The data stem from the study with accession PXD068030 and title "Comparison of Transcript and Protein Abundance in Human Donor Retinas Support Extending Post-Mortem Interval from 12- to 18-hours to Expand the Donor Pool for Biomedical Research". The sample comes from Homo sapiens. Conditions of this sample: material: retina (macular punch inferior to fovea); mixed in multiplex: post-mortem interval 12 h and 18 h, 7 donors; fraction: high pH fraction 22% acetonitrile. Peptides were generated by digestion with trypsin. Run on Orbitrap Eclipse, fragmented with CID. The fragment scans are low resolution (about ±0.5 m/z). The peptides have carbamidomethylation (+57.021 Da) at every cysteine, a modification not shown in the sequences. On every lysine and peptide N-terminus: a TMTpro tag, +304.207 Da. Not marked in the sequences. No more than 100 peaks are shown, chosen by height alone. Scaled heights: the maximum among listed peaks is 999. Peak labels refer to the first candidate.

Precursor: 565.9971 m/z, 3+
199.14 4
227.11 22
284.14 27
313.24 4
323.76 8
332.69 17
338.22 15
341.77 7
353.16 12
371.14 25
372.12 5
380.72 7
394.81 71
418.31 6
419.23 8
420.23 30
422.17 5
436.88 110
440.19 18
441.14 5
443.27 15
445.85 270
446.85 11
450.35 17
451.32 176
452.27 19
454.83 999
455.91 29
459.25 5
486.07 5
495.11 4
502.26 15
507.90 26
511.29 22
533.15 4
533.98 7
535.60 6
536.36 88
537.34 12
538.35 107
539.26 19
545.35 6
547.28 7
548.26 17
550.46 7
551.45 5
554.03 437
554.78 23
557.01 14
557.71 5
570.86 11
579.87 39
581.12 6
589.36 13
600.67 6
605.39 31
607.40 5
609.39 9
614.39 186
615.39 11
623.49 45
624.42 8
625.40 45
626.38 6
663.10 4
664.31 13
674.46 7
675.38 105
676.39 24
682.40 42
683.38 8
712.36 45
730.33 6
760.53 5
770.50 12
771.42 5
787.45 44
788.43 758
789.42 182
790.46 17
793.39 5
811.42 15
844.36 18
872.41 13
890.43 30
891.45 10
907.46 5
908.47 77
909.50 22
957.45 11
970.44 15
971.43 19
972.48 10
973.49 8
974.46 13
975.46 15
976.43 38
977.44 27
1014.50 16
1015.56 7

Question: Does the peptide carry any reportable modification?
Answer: Nope.

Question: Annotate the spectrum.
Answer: {"454.83": "y(6)++", "788.43": "b(4)", "445.85": "y(6)-H2O++", "614.39": "b(9)-H2O++", "789.42": "b(4) M+1", "451.32": "y(1)", "538.35": "y(2)", "675.38": "b(3)", "536.36": "b(7)++", "908.47": "y(6)", "625.40": "y(3)", "623.49": "b(9)++", "682.40": "y(4)", "579.87": "b(8)++", "507.90": "b(6)++", "676.39": "b(3) M+1", "511.29": "y(7)++", "909.50": "y(6) M+1", "539.26": "y(2) M+1", "452.27": "y(1) M+1", "683.38": "y(4) M+1", "626.38": "y(3) M+1"}

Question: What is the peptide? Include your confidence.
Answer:
- LEQIPEGSSK | firm

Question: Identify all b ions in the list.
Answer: b3, b4, b6, b7, b8 and b9.

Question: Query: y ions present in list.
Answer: y1, y2, y3, y4, y6 and y7.

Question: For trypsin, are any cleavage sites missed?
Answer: No site was missed.

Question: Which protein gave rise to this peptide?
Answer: Isoform 3 of Microtubule-associated protein 4 (MAP4, P27816-3), residues 424 to 433.